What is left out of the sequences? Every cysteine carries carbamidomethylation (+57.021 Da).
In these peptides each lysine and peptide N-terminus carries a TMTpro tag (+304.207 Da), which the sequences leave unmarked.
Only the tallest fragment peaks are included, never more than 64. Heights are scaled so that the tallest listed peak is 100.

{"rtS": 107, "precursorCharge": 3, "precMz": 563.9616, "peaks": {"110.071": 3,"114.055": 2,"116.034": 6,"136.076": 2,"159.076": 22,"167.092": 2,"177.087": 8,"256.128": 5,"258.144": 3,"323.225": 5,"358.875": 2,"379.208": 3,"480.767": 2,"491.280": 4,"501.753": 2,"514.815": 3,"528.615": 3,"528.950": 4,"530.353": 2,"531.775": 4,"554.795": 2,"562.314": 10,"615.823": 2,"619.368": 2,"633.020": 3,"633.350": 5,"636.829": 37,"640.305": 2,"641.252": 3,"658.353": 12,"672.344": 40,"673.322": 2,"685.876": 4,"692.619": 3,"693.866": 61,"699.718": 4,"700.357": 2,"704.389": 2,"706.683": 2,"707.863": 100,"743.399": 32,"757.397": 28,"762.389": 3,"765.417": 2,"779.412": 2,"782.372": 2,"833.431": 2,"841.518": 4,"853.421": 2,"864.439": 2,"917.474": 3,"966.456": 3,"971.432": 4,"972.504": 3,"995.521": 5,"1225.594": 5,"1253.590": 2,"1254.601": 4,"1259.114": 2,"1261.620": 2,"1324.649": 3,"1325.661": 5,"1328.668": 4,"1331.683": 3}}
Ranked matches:
- GEAAAERPGEAAVAS (prob. 0.99)
Modified residues: only the fixed ones; Chemical formula: C64[13C]7H117N19[15N]2O26; Theoretical neutral mass: 1688.8654 Da; Precursor mass error: -1.4 ppm; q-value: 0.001; Protein: Myristoylated alanine-rich C-kinase substrate (MARCKS, P29966); Position in protein: 12-26; Protein's organism: Homo sapiens; Peptide ends: one end was not made by the enzyme
Matched peaks: 159.08 = y2-H2O, 177.09 = y2, 258.14 = y3-H2O, 491.28 = b2, 562.31 = b3, 633.35 = b4, 636.83 = b10++, 672.34 = b11++, 704.39 = b5, 707.86 = b12++, 757.40 = b13++, 833.43 = b6, 972.50 = b7-NH3, 1325.66 = b11-H2O

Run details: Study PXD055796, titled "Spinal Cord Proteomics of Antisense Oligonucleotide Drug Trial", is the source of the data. The biological material was derived from Homo sapiens. Conditions of this sample: run type: fraction series; material: spinal cord tissue; extract: high-pH reversed-phase peptide fraction; fraction: 23. Protease used: trypsin. Data were collected with HCD fragmentation on Orbitrap Astral.